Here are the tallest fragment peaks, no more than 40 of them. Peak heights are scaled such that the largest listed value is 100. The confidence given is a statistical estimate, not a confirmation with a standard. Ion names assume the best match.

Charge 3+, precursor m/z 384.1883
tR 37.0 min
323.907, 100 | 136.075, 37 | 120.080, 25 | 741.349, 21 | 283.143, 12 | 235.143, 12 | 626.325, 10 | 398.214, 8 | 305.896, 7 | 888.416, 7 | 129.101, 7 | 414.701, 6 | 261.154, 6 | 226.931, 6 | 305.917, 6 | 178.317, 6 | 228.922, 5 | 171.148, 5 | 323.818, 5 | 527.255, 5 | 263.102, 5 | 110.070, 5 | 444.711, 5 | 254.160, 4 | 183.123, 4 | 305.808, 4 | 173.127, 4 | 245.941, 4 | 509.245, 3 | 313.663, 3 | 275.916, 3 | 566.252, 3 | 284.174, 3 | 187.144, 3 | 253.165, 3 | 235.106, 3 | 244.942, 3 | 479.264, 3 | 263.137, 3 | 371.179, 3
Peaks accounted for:
y3: 261.154
y4: 398.214
y5: 527.255
y6: 626.325
y6^2: 313.663
y7: 741.349
y7^2: 371.179
y8: 888.416
y8^2: 444.711
b2: 263.137
y1-H2O: 129.101
y5-H2O: 509.245
a2: 235.143
int. FD-CO: 235.106
int. FD: 263.102
immonium H: 110.070
immonium F: 120.080
immonium Y: 136.075
Plausible peptides:
#1 VYFDVEHGGK 99%
Chemical formula: C53H75N13O16 | Precursor error: -2.1 ppm | Share of listed intensity explained: 46% | Bond coverage: 6 of 9

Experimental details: The study's record names Yarrowia lipolytica and Rhodotorula toruloides. Sample details: strain: IFO0880; material: cells; method: label-free data-dependent acquisition, Orbitrap Fusion Lumos. Proteins were subjected to digestion with trypsin. Which fragmentation method? HCD.